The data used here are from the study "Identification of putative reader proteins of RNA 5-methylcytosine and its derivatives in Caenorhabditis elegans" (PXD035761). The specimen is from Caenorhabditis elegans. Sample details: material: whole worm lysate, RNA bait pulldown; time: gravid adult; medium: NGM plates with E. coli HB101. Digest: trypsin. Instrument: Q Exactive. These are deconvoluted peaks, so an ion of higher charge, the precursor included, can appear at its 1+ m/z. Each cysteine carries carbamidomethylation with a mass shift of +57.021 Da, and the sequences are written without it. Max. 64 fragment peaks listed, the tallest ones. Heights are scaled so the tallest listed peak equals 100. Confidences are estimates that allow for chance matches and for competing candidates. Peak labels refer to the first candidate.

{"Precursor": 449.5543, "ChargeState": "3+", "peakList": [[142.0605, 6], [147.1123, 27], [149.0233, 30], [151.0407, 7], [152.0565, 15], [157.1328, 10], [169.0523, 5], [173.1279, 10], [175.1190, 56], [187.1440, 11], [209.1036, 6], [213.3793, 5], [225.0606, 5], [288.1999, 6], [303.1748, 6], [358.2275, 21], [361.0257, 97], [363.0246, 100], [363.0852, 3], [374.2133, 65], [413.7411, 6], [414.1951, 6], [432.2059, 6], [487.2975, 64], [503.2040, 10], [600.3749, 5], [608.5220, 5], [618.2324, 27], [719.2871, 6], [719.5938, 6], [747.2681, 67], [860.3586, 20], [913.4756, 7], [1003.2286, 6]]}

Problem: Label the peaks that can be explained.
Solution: 175.1190 [y1 +R]; 303.1748 [y2 +Q]; 374.2133 [y3 +A]; 487.2975 [y4 +L]; 600.3749 [y5 +L]; 503.2040 [b4]; 618.2324 [b5 +D]; 747.2681 [b6 +E]; 860.3586 [b7 +L]

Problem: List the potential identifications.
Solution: DRACDELLAQR
Assignment confidence: 0.99

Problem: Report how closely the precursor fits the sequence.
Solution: The error is +0.2 ppm, given a calculated m/z of 449.5542.

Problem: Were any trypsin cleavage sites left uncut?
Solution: 1 skipped, after R2.